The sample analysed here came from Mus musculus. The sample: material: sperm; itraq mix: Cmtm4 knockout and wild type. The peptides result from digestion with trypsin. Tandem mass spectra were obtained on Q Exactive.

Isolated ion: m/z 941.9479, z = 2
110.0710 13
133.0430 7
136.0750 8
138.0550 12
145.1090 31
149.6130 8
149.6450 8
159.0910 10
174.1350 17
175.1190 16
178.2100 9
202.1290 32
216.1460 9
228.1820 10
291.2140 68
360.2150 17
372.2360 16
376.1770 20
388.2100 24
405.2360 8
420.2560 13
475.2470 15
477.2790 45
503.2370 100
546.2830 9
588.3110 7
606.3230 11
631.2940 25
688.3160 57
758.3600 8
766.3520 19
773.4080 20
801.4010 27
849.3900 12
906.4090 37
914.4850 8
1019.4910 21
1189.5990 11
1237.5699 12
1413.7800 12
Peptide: (itraq4)-AC(cam)VATPLGNVEEC(cam)YR 90%
Molecular formula: C76[13C]3H127N22[15N]O26S2; Monoisotopic mass: 1881.8835 Da; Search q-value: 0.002; Species: Mus musculus; Precursor neutral mass: 1881.881 Da; Residues whose order the peaks leave open: T5-G8, N9-Y14
Fragment ions: 133.0430: imm(C(cam)); 136.0750: imm(Y); 145.1090: whole tag; 175.1190: y1; 216.1460: b1; 376.1770: b2; 475.2470: b3; 546.2830: b4; 914.4850: b8